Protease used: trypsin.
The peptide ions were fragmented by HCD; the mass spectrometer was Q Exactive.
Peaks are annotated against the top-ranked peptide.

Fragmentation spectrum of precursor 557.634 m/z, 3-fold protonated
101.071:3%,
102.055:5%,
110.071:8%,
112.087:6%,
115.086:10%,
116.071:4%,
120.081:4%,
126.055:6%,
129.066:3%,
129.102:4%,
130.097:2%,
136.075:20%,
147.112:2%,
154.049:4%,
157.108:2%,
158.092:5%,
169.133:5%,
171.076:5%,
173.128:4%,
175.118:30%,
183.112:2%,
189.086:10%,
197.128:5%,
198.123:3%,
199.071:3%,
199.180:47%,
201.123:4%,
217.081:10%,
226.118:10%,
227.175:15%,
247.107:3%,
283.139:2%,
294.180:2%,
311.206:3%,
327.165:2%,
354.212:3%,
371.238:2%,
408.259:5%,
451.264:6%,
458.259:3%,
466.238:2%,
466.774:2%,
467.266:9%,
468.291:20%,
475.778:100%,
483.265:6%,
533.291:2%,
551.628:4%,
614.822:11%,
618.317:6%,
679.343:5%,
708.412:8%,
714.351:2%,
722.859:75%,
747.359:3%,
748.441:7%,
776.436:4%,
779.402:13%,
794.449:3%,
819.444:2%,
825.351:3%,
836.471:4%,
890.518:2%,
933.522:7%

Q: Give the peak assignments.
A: 175.118: y1 | 371.238: y3 | 468.291: y4 | 475.778: y8(2+) | 533.291: y9(2+) | 614.822: y10(2+) | 679.343: y11(2+) | 722.859: y12(2+) | 779.402: y13(2+) | 227.175: b2 | 157.108: y1-H2O | 158.092: y1-NH3 | 354.212: y3-NH3 | 451.264: y4-NH3 | 708.412: y6-NH3 | 836.471: y7-NH3 | 933.522: y8-NH3 | 466.774: y8-H2O(2+) | 467.266: y8-NH3(2+) | 714.351: y12-NH3(2+) | 199.180: a2 | 551.628: precursor-H2O(3+) | 169.133: internal PV-CO | 173.128: internal LS-CO | 183.112: internal LS-H2O | 189.086: internal SE-CO | 197.128: internal PV | 198.123: internal PQ-CO | 199.071: internal SE-H2O | 201.123: internal LS | 217.081: internal SE | 226.118: internal PQ | 294.180: internal PPV | 327.165: internal PQT | 483.265: internal PQTR | 101.071: immonium Q | 102.055: immonium E | 112.087: immonium R-NH3 | 136.075: immonium Y

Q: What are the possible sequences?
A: ILSEYDPQTRPPVR [very strong]

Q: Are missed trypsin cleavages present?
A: Count: 0.

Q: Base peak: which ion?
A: The ion observed at m/z 475.778 is y8(2+). It represents the last 8 residues (PQTRPPVR), charge 2+.

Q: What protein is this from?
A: BMA-LGC-34, isoform a (Bma-lgc-34, A0A1P6C6I1), residues 48 to 61.